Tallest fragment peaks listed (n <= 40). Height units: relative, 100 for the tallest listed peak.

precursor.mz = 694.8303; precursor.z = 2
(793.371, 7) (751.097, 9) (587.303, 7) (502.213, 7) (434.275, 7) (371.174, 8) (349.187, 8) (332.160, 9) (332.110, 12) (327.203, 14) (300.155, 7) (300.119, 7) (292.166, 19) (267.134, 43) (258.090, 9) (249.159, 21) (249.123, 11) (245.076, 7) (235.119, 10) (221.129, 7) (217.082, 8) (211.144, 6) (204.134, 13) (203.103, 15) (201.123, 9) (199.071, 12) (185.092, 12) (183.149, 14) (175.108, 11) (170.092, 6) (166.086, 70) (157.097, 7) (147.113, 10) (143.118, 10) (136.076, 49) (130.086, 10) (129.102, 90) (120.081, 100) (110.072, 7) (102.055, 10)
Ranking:
- YKGISDELDTTF | 0.65
- something else | 0.35
Assigned peaks: [(120.081, "imm. F"), (166.086, "y_1"), (136.076, "imm. Y"), (267.134, "y_2"), (292.166, "b_2"), (203.103, "TT internal"), (332.110, "SDE internal"), (199.071, "DT-H2O internal"), (185.092, "TT-H2O internal"), (175.108, "TT-CO internal"), (249.123, "y_2-H2O"), (102.055, "imm. E"), (332.160, "b_3-NH3"), (201.123, "IS internal"), (349.187, "b_3"), (217.082, "DT internal"), (793.371, "b_7"), (245.076, "DE internal")]

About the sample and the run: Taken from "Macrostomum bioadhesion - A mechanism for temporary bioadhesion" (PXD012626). The sample was prepared from Macrostomum lignano. Recorded for this sample: strain: DV1. Protein cleavage by trypsin. Data were collected with HCD fragmentation on Q Exactive.